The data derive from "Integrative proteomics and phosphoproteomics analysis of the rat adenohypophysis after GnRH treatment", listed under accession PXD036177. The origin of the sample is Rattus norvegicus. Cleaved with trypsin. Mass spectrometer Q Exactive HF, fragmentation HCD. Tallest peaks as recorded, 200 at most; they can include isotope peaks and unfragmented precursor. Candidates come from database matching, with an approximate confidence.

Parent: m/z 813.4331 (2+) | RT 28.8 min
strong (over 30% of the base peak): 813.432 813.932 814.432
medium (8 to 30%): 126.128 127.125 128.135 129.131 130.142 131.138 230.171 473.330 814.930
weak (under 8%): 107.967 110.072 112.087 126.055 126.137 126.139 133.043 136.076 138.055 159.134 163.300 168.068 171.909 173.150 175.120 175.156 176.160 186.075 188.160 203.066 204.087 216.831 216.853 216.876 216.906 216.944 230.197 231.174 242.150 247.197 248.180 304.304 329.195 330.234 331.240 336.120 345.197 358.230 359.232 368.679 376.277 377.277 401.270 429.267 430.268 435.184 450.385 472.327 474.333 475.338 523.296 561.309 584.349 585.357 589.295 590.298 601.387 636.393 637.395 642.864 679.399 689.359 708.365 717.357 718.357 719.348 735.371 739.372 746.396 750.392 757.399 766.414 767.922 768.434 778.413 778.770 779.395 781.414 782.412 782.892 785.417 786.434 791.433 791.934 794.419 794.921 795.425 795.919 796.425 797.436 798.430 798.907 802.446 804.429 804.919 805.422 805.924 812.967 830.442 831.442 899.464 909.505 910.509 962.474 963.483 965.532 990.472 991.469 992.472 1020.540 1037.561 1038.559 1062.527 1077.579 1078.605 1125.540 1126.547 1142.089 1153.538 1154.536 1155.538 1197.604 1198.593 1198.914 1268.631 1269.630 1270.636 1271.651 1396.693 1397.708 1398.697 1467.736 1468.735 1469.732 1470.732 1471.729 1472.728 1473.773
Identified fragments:
376.28 y1
473.33 y2
636.39 y3
796.43 y4
909.51 y5
1037.56 y6
1197.60 y7
1268.63 y8
358.23 b1
429.27 b2
589.30 b3
717.36 b4
830.44 b5
990.47 b6
1153.54 b7
778.41 y4-H2O
779.40 y4-NH3
1020.54 y6-NH3
330.23 a1
401.27 a2
689.36 a4
802.45 a5
962.47 a6
1125.54 a7
804.43 p-H2O^2
804.92 p-NH3^2
813.43 p^2
242.15 internal-QL
133.04 imm C(cam)
136.08 imm Y
230.17 cleaved tag
126.13 tag reporter
126.14 tag reporter
127.13 tag reporter
128.14 tag reporter
129.13 tag reporter
130.14 tag reporter
131.14 tag reporter
231.17 cleaved tag iso1
331.24 a1 iso1
359.23 b1 iso1
377.28 y1 iso1
430.27 b2 iso1
474.33 y2 iso1
475.34 y2 iso2
590.30 b3 iso1
637.40 y3 iso1
718.36 b4 iso1
805.42 p-NH3^2 iso1
805.92 p-NH3^2 iso2
813.93 p^2 iso1
814.43 p^2 iso2
814.93 p^2 iso3
831.44 b5 iso1
910.51 y5 iso1
963.48 a6 iso1
991.47 b6 iso1
992.47 b6 iso2
1038.56 y6 iso1
1126.55 a7 iso1
1154.54 b7 iso1
1155.54 b7 iso2
1269.63 y8 iso1
1270.64 y8 iso2
Best candidate: [TMT6plex]-QAC[Carbamidomethyl]QLC[Carbamidomethyl]YPK[TMT6plex] (very high, 99%)
Modified residues: a TMT 6/10/11-plex tag on the N-terminus, carbamidomethylation on C3, carbamidomethylation on C6 and a TMT 6/10/11-plex tag on K9; Elemental formula: C65[13C]8H118N16[15N]2O19S2; Calculated mass: 1624.8471 Da; Protein: Zinc finger CCCH-type containing 7B (Zc3h7b, A0ABK0L6W0); Location: 434-442; Order not shown by the fragments: none